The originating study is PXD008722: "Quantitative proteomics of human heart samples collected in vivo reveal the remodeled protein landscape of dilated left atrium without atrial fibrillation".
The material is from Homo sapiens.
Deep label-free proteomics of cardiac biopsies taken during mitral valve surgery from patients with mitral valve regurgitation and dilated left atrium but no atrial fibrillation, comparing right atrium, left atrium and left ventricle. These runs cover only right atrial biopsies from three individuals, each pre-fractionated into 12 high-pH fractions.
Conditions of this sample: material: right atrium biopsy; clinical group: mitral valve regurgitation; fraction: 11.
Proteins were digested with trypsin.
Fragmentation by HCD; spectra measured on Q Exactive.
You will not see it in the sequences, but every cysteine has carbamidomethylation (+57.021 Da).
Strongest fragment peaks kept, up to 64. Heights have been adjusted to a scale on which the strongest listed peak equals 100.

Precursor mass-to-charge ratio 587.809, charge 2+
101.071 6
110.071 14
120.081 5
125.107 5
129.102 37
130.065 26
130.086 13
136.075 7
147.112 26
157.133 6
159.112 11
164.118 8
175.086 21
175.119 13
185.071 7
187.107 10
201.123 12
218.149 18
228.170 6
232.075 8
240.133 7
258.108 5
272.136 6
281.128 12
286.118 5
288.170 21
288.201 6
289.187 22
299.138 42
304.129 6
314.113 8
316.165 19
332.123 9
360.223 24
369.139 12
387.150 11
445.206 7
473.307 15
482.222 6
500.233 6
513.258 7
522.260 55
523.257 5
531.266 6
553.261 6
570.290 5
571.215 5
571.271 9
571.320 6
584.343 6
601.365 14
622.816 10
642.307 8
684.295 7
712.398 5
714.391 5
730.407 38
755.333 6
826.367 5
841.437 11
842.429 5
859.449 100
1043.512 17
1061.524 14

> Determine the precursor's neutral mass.
Subtract 1.00728 from the m/z and multiply the result by 2: 1173.603 Da.

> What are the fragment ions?
147.112	y1 +K
218.149	y2 +A
289.187	y3 +A
360.223	y4 +A
473.307	y5 +L
601.365	y6 +Q
730.407	y7 +E
859.449	y8 +E
1061.524	y9 +W(ox)
531.266	y9^2+
316.165	b2 +LW(ox)
445.206	b3 +E
129.102	y1-H2O
130.086	y1-NH3
201.123	y2-NH3
584.343	y6-NH3
712.398	y7-H2O
841.437	y8-H2O
842.429	y8-NH3
1043.512	y9-H2O
522.260	y9-H2O^2+
684.295	b5-H2O
288.170	a2
258.108	int EQ
304.129	int W(ox)E-CO
314.113	int W(ox)E-H2O
332.123	int W(ox)E
369.139	int EEQ-H2O
387.150	int EEQ
500.233	int EEQL
101.071	Q immonium

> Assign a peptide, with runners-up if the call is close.
LW(ox)EEQLAAAK
ID confidence: 90%
Also possible: -

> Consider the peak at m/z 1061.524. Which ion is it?
m/z 1061.524: y9, the last 9 residues (WEEQLAAAK), charge 1+.

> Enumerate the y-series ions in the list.
y1, y2, y3, y4, y5, y6, y7, y8 and y9.

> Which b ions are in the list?
b2 and b3.

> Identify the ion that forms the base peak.
The ion y8 gives the peak at m/z 859.449; it corresponds to the last 8 residues (EEQLAAAK), charge 1+.